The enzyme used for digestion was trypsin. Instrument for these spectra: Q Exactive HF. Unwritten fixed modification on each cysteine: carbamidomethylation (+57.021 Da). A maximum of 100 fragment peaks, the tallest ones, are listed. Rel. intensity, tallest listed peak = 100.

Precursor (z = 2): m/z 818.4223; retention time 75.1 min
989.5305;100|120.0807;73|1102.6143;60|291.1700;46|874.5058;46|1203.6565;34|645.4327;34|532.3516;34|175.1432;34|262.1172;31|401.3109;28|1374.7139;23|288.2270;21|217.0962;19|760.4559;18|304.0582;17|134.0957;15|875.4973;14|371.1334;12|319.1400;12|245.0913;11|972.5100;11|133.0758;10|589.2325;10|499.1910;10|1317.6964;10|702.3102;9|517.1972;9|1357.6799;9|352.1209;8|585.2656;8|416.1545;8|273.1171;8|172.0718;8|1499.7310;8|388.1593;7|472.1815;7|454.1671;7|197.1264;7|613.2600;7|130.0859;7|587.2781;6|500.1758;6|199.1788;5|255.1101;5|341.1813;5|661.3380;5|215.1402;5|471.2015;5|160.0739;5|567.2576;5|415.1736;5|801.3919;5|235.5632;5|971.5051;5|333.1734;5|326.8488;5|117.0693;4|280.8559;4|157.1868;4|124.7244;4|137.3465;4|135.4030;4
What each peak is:
989.53	y8
1317.70	y11
172.07	b2
319.14	b3
972.51	y8-NH3
1357.68	b12-NH3
120.08	Imm-F
Interpretation: GNFLQSCVQLRASR (probable, 90%)
Modifications: only the fixed ones
Calculated mass: 1634.8311 Da
Error: -0.6 ppm